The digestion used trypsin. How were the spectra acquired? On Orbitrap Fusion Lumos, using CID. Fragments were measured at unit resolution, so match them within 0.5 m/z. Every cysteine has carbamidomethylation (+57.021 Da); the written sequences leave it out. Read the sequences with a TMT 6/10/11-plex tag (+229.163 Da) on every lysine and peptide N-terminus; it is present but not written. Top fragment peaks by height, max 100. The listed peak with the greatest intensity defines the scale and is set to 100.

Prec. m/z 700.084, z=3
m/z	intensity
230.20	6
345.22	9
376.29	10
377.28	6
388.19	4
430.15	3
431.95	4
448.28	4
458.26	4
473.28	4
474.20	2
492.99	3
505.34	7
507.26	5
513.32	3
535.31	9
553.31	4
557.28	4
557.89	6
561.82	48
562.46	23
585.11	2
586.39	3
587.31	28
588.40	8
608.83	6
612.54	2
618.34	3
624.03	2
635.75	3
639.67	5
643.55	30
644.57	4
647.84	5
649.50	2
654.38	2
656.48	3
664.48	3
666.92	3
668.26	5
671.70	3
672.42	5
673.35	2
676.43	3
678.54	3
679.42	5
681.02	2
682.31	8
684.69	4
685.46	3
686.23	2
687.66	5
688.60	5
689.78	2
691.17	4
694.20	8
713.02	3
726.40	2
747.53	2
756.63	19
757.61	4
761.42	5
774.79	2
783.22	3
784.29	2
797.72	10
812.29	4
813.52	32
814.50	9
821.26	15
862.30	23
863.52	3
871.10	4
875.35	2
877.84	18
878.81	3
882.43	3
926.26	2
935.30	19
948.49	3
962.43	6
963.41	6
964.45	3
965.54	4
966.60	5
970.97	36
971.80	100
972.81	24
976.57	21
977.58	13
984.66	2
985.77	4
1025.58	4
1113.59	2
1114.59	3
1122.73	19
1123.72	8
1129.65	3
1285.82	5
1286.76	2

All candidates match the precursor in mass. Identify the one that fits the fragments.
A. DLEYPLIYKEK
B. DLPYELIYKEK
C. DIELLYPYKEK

Answer: C, DIELLYPYKEK.

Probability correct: 99%
Matched peaks: 561.82 (y5++) | 813.52 (b5) | 643.55 (y6++) | 587.31 (b3) | 862.30 (b10++) | 976.57 (b6) | 1122.73 (y5) | 756.63 (y8++) | 877.84 (y10++) | 821.26 (y9++) | 977.58 (b6 isotope) | 376.29 (y1) | 797.72 (b9++) | 345.22 (b1) | 814.50 (b5 isotope) | 1123.72 (y5 isotope) | 588.40 (b3 isotope) | 505.34 (y2) | 1285.82 (y6) | 458.26 (b2) | 1025.58 (y4) | 1286.76 (y6 isotope)